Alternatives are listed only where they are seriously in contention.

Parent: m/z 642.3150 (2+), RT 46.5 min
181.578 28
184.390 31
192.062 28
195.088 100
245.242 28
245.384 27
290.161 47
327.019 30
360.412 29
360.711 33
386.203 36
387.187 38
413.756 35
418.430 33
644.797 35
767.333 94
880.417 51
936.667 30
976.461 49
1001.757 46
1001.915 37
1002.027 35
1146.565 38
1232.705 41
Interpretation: HGLSDEQIQEK, high, 99%
Elemental formula: C53H86N16O21; Calculated mass: 1282.6153 Da; Mass error: +0.1 ppm; Intensity explained: 46%; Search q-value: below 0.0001; Source protein: S-adenosylmethionine synthase (metK, Q8KEG7); Neutral mass: 1282.615 Da; Order not fixed by the main ion series: S4-Q7, Q9-K11
Interpreted peaks: 195.088 [b2], 290.161 [b3-H2O], 386.203 [y3-H2O], 387.187 [y3-NH3], 767.333 [b7], 880.417 [b8], 976.461 [y8], 1146.565 [y10]

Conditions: The material is from Chlorobaculum tepidum TLS. Sample details: material: whole cell lysate; time: 20 hours post incubation. Cleaved with trypsin. Fragmentation method: HCD.